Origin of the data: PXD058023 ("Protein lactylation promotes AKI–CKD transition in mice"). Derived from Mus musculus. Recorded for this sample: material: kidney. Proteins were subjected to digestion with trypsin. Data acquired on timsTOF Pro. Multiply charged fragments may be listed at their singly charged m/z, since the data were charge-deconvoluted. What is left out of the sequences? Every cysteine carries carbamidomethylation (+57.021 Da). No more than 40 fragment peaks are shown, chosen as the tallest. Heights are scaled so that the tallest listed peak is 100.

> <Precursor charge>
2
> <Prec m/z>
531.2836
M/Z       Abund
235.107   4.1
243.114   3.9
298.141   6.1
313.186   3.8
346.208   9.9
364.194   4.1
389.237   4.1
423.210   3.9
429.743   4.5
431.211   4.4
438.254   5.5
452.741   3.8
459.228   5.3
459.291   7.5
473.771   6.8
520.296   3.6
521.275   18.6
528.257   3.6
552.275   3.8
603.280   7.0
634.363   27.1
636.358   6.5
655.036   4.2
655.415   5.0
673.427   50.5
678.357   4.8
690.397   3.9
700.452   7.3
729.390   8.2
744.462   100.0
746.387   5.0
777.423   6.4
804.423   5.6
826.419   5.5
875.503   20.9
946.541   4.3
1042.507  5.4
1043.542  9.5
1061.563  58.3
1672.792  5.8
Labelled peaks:
346.208	y3 +QAK
459.291	y4 +I
673.427	y5 +K[hydroxyisobutyryl]
744.462	y6 +A
875.503	y7 +M
438.254	y7 2+
946.541	y8 +A
473.771	y8 2+
603.280	b5
429.743	y7-NH3 2+
826.419	b7-H2O
1061.563	precursor
313.186	int(IQA)
Top hit: DAMAK[hydroxyisobutyryl]IQAK
Match probability: 0.90
Molecular formula: C45H80N12O15S
Bond coverage: 6 of 8
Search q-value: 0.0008
Protein match: Reticulon-4 (Rtn4, Q99P72)
Protein positions: 1145-1153